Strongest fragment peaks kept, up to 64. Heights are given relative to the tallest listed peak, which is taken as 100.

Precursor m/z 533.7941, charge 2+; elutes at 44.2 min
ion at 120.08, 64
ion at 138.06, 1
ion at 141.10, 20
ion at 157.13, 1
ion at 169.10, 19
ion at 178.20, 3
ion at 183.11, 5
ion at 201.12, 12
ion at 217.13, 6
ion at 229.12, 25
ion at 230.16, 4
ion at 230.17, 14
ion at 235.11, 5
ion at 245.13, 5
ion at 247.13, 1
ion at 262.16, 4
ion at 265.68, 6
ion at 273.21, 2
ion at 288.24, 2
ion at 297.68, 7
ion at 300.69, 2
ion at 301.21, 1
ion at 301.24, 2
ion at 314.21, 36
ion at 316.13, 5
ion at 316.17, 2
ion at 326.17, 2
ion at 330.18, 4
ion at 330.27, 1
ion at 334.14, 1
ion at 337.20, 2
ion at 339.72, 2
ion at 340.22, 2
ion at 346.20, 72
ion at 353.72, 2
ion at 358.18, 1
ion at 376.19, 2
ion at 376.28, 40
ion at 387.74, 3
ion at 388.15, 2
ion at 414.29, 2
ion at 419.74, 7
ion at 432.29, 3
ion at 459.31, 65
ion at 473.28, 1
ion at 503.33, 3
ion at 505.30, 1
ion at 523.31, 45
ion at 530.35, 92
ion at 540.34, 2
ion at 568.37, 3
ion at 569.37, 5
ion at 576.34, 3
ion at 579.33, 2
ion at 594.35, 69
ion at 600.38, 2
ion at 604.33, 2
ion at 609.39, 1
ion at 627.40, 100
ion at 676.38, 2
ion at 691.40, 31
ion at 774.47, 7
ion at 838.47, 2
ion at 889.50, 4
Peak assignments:
376.28	y(1)
523.31	y(2)
594.35	y(3)
691.40	y(4)
346.20	y(4)^2
838.47	y(5)
419.74	y(5)^2
229.12	b(2)
376.19	b(3)
459.31	y(2)-CH4SO
505.30	y(2)-H2O
530.35	y(3)-CH4SO
576.34	y(3)-H2O
627.40	y(4)-CH4SO
314.21	y(4)-CH4SO^2
774.47	y(5)-CH4SO
387.74	y(5)-CH4SO^2
889.50	y(6)-CH4SO
358.18	b(3)-H2O
201.12	a(2)
141.10	int PA-CO
169.10	int PA
217.13	int FP-CO
245.13	int FP
316.13	int PAM[+15.9949]
316.17	int FPA
120.08	imm(F)
230.17	tag ion
Rank 1: LDFPAM[+15.9949]K[+229.1629]
Confidence in the match: 0.99
Mods: oxidation on M6 and a TMT 6/10/11-plex tag on K7
Molecular formula: C46[13C]4H80N9[15N]O13S
Calculated monoisotopic mass: 1065.5732 Da
Error: +0.5 ppm
Explained intensity: 89%
Backbone bonds with an ion: 5 of 6
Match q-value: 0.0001
Species: Mus musculus
Residues whose order the peaks leave open: L1-D2

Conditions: Sample: Mus musculus. Experimental condition: run type: fraction series; material: liver; genotype: Hlcs floxed; time: 24 h fasted; tmt mix: eGFP-injected control and iCre-injected Hlcs liver knockout; fraction: 16. Protease used: trypsin. Fragmentation: HCD; instrument: Orbitrap Fusion Lumos.